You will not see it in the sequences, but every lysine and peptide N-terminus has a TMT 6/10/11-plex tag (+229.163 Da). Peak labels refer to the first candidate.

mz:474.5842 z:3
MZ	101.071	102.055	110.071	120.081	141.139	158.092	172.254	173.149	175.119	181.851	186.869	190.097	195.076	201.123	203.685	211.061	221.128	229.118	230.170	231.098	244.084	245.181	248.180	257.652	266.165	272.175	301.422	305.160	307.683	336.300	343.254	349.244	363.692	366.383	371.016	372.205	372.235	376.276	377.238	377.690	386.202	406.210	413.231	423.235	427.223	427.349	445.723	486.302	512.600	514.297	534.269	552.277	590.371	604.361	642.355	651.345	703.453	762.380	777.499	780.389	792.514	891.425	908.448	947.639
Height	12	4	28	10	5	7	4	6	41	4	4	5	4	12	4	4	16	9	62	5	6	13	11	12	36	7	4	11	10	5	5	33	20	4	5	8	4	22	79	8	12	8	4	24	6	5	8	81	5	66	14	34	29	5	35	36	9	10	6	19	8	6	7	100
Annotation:
* 486.30 = a2
* 377.24 = b1
* 514.30 = b2
* 230.17 = whole tag
* 175.12 = y1
* 651.35 = y5
* 642.36 = b3
* 552.28 = y4
* 349.24 = a1
* 110.07 = immonium H
* 423.24 = y3
* 780.39 = y6
* 534.27 = y4-H2O
* 101.07 = immonium Q
* 201.12 = internal EV-CO
* 257.65 = b2 2+
* 386.20 = b4 2+
* 305.16 = y2-NH3
* 762.38 = y6-H2O
* 120.08 = immonium F
* 229.12 = internal EV
* 445.72 = y7-H2O 2+
* 377.69 = b4-NH3 2+
* 406.21 = y3-NH3
* 158.09 = y1-NH3
* 908.45 = y7
* 891.43 = y7-NH3
* 427.22 = b5-NH3 2+
* 231.10 = internal ET
* 102.06 = immonium E
Best candidate: FHQEVETFR - very high
Modified residues: only the fixed ones
Molecular formula: C62[13C]4H97N16[15N]O18
Theoretical neutral mass: 1420.7302 Da
Precursor mass error: +0.4 ppm
Share of listed intensity explained: 64%
Cleavages seen: 7 of 8
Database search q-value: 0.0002
From protein: Islet cell autoantigen 1 (ICA1, A0A8C0NJI8)
Order taken from the database: T7-F8

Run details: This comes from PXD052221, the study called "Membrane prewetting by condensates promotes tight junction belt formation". Taxonomy: Canis lupus familiaris. Experimental condition: strain: MDCK-II. Enzyme: trypsin. Acquisition instrument: Orbitrap Fusion Lumos.